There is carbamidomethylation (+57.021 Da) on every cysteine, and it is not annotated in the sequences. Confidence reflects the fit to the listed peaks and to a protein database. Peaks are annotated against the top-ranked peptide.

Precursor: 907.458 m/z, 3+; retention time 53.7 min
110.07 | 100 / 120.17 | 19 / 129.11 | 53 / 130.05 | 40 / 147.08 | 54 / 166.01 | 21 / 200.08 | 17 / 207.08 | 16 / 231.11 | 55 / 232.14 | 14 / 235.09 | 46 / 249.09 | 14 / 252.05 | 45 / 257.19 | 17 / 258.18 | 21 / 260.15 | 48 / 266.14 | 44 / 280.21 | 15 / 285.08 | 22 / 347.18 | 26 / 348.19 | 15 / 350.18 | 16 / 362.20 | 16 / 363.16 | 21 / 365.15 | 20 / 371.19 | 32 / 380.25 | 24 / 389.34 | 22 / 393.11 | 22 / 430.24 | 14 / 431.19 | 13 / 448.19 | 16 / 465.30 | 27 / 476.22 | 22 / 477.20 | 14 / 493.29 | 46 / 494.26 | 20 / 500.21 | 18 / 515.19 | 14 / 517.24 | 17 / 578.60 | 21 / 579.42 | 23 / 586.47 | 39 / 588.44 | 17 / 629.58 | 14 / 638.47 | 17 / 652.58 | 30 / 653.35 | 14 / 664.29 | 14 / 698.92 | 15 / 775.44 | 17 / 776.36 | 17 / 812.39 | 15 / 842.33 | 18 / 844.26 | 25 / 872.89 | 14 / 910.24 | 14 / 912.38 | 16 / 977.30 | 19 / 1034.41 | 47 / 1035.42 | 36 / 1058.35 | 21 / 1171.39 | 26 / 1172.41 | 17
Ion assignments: y1 +K (147.08), y2 +I (260.15), y3 +E (389.34), y4 +Q (517.24), y5 +A (588.44), y10 (977.30), y11 +G (1034.41), y12^2+ +H (586.47), b2 +KH (266.14), b3 +N (380.25), b4 +L (493.29), b7 +PHN[Deamidated] (842.33), b11^2+ (652.58), b13^2+ +VF (775.44), b14^2+ +H (844.26), b15^2+ +G (872.89), y1-18 (129.11), y4-17 (500.21), b2-17 (249.09), b3-18 (362.20), b3-17 (363.16), b4-17 (476.22), b8-17 (912.38), b8^2+ or a4 (465.30), y22^2+ or y12 (1171.39), immonium H (110.07), immonium F (120.17), b4 isotope (494.26), y11 isotope (1035.42)
Ranking:
1) KHNLPHN[Deamidated]SLNFVFHGGSGSTAQEIK	likely
2) KHN[Deamidated]LPHNSLNFVFHGGSGSTAQEIK	unlikely
Same sequence; the site is what is uncertain.

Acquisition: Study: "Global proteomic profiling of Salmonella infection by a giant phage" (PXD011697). Source species: Salmonella phage SPN3US. Sample conditions: material: cells; medium: M9CA medium with glucose. The enzyme used for digestion was trypsin. Data were collected on Orbitrap Fusion Lumos. Low-resolution MS/MS; allow 0.5 m/z on fragment masses.